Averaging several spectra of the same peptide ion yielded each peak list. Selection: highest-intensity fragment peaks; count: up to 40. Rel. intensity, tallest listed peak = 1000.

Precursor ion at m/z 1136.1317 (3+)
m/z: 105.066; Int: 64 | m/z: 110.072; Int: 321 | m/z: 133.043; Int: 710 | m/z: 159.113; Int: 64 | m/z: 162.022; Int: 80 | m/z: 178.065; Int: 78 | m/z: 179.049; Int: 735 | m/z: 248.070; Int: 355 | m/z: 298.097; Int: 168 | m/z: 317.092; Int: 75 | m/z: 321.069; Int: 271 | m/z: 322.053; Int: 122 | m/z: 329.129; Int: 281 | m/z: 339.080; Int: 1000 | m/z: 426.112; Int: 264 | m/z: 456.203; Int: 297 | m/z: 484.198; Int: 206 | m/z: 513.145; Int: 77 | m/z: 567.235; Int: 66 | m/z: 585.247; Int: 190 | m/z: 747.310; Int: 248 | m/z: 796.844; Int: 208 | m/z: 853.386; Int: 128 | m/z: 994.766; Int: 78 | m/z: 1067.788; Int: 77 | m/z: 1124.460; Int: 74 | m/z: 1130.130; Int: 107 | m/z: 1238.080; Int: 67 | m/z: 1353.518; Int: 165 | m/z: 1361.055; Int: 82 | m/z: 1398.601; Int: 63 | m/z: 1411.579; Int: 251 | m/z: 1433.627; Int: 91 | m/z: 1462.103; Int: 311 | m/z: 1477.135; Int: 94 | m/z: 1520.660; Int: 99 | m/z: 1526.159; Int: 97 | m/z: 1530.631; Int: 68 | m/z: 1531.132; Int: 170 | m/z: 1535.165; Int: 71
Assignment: VSC[+57.0215]HTTC[+57.0215]YRPAC[+57.0215]VISTC[+57.0215]PRPVC[+57.0215]C[+57.0215]ASSC[+57.0215]C[+57.0215]
Estimated probability: 0.90
PTMs: carbamidomethylation on C3, carbamidomethylation on C7, carbamidomethylation on C12, carbamidomethylation on C17, carbamidomethylation on C22, carbamidomethylation on C23, carbamidomethylation on C27 and carbamidomethylation on C28; Chemical formula: C133H216N44O45S8; Bonds covered: 12 of 27; Protein: Keratin-associated protein 4-8 (KRTAP4-8, Q9BYQ9); Position in protein: 158-185; Order taken from the database: V1-C3, C7-C12, S15-C17, P18-A24
Interpreted peaks:
m/z: 105.066; Int: 64 = unknown | m/z: 110.072; Int: 321 = immonium H | m/z: 133.043; Int: 710 = immonium C(cam) | m/z: 159.113; Int: 64 = a2+ | m/z: 162.022; Int: 80 = unknown | m/z: 178.065; Int: 78 = unknown | m/z: 179.049; Int: 735 = y1+ | m/z: 248.070; Int: 355 = int SC[+57.0215] | m/z: 298.097; Int: 168 = int C[+57.0215]H | m/z: 317.092; Int: 75 = unknown | m/z: 321.069; Int: 271 = y2-H2O+ | m/z: 322.053; Int: 122 = unknown | m/z: 329.129; Int: 281 = b3-H2O+ | m/z: 339.080; Int: 1000 = y2+ | m/z: 426.112; Int: 264 = y3+ | m/z: 456.203; Int: 297 = a4+ | m/z: 484.198; Int: 206 = b4+ | m/z: 513.145; Int: 77 = y4+ | m/z: 567.235; Int: 66 = b5-H2O+ | m/z: 585.247; Int: 190 = b5+ | m/z: 747.310; Int: 248 = b12++ | m/z: 796.844; Int: 208 = b13++ | m/z: 853.386; Int: 128 = b14++ | m/z: 994.766; Int: 78 = unknown | m/z: 1067.788; Int: 77 = unknown | m/z: 1124.460; Int: 74 = unknown | m/z: 1130.130; Int: 107 = precursor-H2O+++ | m/z: 1238.080; Int: 67 = unknown | m/z: 1353.518; Int: 165 = y11+ | m/z: 1361.055; Int: 82 = y22++ | m/z: 1398.601; Int: 63 = unknown | m/z: 1411.579; Int: 251 = y23++ | m/z: 1433.627; Int: 91 = unknown | m/z: 1462.103; Int: 311 = y24++ | m/z: 1477.135; Int: 94 = unknown | m/z: 1520.660; Int: 99 = unknown | m/z: 1526.159; Int: 97 = b26-NH3++ | m/z: 1530.631; Int: 68 = y25++ | m/z: 1531.132; Int: 170 = y25++ isotope | m/z: 1535.165; Int: 71 = unknown

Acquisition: Sample source (organism): Homo sapiens. Precursor fragmentation: HCD.